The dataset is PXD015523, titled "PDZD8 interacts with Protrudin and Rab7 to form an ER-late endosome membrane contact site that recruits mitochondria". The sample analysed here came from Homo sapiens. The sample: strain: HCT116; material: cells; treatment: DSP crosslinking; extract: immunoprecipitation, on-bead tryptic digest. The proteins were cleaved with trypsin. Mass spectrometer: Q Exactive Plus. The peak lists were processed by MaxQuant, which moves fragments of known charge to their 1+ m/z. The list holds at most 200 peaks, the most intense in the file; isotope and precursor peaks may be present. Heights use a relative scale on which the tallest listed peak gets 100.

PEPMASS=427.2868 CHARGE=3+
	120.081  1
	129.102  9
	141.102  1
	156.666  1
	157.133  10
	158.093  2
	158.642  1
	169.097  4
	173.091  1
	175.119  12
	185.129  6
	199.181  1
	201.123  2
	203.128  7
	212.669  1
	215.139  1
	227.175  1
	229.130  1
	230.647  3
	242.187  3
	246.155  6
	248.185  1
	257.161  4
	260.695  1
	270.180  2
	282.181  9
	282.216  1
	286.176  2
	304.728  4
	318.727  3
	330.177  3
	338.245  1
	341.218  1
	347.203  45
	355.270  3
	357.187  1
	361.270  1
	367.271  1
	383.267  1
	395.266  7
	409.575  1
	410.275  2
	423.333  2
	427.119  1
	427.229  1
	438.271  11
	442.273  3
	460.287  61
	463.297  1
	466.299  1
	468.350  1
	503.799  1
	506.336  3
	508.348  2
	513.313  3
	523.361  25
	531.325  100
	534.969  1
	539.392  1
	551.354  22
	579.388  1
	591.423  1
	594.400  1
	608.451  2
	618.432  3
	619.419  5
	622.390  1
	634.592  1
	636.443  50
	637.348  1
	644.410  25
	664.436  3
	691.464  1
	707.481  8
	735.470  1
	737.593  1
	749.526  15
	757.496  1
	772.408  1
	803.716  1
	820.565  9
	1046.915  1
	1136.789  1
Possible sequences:
- LKLPALLALTAR | 0.98
Modified residues: none
Chemical formula: C60H110N16O14
Calculated mass: 1278.8387 Da
Precursor error: -0.1 ppm
Intensity explained: 82%
Backbone bonds with an ion: 9 of 11
Protein's organism: Homo sapiens
Labelled peaks: 175.119 is y1, 246.155 is y2, 347.203 is y3, 460.287 is y4, 230.647 is y4²⁺, 531.325 is y5, 644.410 is y6, 757.496 is y7, 463.297 is y9²⁺, 242.187 is b2, 355.270 is b3, 523.361 is b5, 636.443 is b6, 318.727 is b6²⁺, 749.526 is b7, 820.565 is b8, 158.093 is y1-NH3, 229.130 is y2-NH3, 330.177 is y3-NH3, 442.273 is y4-H2O, 513.313 is y5-H2O, 257.161 is y5-H2O²⁺, 338.245 is b3-NH3, 506.336 is b5-NH3, 618.432 is b6-H2O, 619.419 is b6-NH3, 608.451 is a6, 141.102 is int. PA-CO, 157.133 is int. AL-CO, 169.097 is int. PA, 173.091 is int. TA, 185.129 is int. AL, 199.181 is int. LL-CO, 215.139 is int. LT, 227.175 is int. LL, 282.181 is int. LPA, 286.176 is int. ALT, 395.266 is int. LPAL, 410.275 is int. KLPA, 466.299 is int. PALLA, 579.388 is int. PALLAL